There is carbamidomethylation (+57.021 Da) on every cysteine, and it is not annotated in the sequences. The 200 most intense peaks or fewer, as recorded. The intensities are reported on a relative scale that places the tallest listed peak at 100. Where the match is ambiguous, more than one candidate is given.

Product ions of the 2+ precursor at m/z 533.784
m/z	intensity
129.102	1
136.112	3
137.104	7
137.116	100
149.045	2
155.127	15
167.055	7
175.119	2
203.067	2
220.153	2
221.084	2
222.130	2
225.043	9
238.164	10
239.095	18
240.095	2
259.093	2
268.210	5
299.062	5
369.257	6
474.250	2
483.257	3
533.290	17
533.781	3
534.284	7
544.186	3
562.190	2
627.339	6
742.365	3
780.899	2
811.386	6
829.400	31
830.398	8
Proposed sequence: TK(+8.01)SDEETLK(+8.01)
Assignment confidence: high
Could also be: none
Modified residues: a heavy SILAC label on K2 and a heavy SILAC label on K9 | Molecular formula: C31[13C]12H75N7[15N]4O19 | Theoretical neutral mass: 1065.5525 Da | From protein: Replication factor C subunit 1 (RFC1, P35251) | Protein positions: 27-35
Assignments:
- y(1)-H2O, 137.116
- y(7), 829.400
- y(1), 155.127
- b(2), 238.164
- y(7) isotope, 830.398
- y(5), 627.339
- y(3), 369.257
- y(7)-H2O, 811.386
- y(2), 268.210
- precursor++, 533.781
- y(8)++, 483.257
- y(6), 742.365
- b(2)-H2O, 220.153
- y(8)-H2O++, 474.250

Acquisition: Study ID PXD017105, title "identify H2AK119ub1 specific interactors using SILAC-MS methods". The sample originates from Homo sapiens. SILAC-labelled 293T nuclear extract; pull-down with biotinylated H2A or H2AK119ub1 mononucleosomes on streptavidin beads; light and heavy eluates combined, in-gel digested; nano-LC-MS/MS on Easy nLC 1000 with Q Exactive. Sample details: strain: HEK293T; material: nuclear extract pull-down; extract: mononucleosome pull-down, in-gel digest; bait: H2AK119ub1 mononucleosome and unmodified H2A mononucleosome mixed. Digestion of the proteins employed trypsin. Precursors were fragmented using HCD; instrument: Q Exactive.